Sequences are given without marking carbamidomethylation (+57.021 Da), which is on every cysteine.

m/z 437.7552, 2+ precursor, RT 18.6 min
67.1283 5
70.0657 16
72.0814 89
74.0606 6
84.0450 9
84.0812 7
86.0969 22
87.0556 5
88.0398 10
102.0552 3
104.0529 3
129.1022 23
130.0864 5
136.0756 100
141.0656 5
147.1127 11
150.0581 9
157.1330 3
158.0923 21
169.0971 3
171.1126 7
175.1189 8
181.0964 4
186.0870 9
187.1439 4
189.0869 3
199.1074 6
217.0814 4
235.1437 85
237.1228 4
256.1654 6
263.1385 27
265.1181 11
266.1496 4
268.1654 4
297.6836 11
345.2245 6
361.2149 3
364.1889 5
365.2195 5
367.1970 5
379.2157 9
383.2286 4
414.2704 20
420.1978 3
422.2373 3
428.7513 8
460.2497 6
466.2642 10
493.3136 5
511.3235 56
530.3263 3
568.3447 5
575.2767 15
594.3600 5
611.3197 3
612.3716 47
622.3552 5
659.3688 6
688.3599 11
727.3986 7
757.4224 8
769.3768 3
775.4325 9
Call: VYTPPAVK - 0.99
Theoretical neutral mass: 873.4960 Da
Matched intensity: 74%
Backbone bonds with an ion: 5 of 7
Protein: Aminopeptidase (NEZAVI_LOCUS7688, A0A9P0MPH8)
Position in protein: 308-315
Precursor neutral mass: 873.496 Da
Residues whose order the peaks leave open: P5-V7
Annotation: 136.0756 Imm-Y | 72.0814 Imm-V | 235.1437 a(2) | 511.3235 y(5) | 612.3716 y(6) | 263.1385 b(2) | 129.1022 y(1)-H2O | 414.2704 y(4) | 70.0657 Imm-P | 265.1181 internal YT | 147.1127 y(1) | 297.6836 y(6)-H2O^2+ | 379.2157 y(7)-H2O^2+ | 775.4325 y(7) | 428.7513 prec-H2O^2+ | 757.4224 y(7)-H2O | 171.1126 internal AV | 84.0812 Imm-K-NH3 | 74.0606 Imm-T | 256.1654 y(5)^2+ | 199.1074 internal TP | 365.2195 internal PPAV | 130.0864 y(1)-NH3 | 364.1889 b(3) | 367.1970 internal TPPA | 594.3600 y(6)-H2O | 181.0964 internal TP-H2O | 237.1228 internal YT-CO | 268.1654 internal PAV | 266.1496 internal PPA | 611.3197 b(6)-H2O | 169.0971 internal PA
Probable co-eluting peptide: NALDDAVR (2+, m/z 437.23): 175.1189 y(1) | 186.0870 b(2) | 345.2245 y(3) | 460.2497 y(4) | 575.2767 y(5) | 688.3599 y(6)

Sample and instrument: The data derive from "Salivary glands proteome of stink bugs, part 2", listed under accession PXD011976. The sample was taken from Nezara viridula. Salivary glands from four mature females dissected, crushed and sonicated in extraction buffer; reduced, alkylated, cleaned up with a 2D Clean-Up Kit, digested in solution with trypsin; LC-MS/MS on Q Exactive Plus, positive ion mode. Proteolysis: trypsin. The spectra were recorded on Q Exactive Plus.